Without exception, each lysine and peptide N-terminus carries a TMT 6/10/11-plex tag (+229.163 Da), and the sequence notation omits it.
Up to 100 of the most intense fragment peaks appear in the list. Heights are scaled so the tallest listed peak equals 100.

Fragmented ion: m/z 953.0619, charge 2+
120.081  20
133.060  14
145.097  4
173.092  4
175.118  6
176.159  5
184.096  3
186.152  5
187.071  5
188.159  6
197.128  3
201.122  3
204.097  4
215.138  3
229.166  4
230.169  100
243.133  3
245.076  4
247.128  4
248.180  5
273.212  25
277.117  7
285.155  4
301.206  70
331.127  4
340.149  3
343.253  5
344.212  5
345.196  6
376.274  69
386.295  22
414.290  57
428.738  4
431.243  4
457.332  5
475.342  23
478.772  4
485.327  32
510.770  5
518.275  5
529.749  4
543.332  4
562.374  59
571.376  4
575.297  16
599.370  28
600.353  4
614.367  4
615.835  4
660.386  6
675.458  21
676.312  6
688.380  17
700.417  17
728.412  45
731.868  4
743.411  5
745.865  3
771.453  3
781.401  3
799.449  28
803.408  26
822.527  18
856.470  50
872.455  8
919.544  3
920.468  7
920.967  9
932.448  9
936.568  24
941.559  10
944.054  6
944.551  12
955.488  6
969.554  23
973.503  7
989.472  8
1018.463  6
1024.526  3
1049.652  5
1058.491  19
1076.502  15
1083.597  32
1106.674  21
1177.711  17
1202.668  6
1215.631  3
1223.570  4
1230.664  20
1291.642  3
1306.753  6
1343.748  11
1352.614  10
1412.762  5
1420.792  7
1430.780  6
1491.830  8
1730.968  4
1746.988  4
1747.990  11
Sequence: AIANEAGINFISVK, probability 99%
Molecular formula: C81[13C]8H147N19[15N]2O24; Error: -2.3 ppm; Explained intensity: 71%; Backbone bonds with an ion: 13 of 13; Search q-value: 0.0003; Precursor neutral mass: 1904.109 Da
Fragment matches: {"F immonium": 120.081, "int IS": 201.122, "tag ion": 230.169, "a1": 273.212, "int GIN": 285.155, "b1": 301.206, "y1": 376.274, "a2": 386.295, "b2": 414.290, "a3": 457.332, "y2": 475.342, "b3": 485.327, "y3": 562.374, "a4": 571.376, "b4": 599.370, "y4": 675.458, "a5": 700.417, "b5": 728.412, "a6": 771.453, "b6": 799.449, "y5": 822.527, "b7": 856.470, "y6-NH3": 919.544, "y6": 936.568, "a8": 941.559, "precursor-H2O++": 944.054, "precursor-NH3++": 944.551, "b8": 969.554, "y7": 1049.652, "b9": 1083.597, "y8": 1106.674, "y9": 1177.711, "a10": 1202.668, "b10": 1230.664, "y10": 1306.753, "b11": 1343.748, "b12-H2O": 1412.762, "y11": 1420.792, "b12": 1430.780, "y12": 1491.830}

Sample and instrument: Organism of origin: Drosophila melanogaster. Recorded for this sample: run type: fraction series; strain: w1118; material: thorax (skeletal muscle), male; mixed conditions: age 1 week and 8 weeks; fraction: 3. Digestion protease: trypsin. Measured on Orbitrap Fusion (HCD).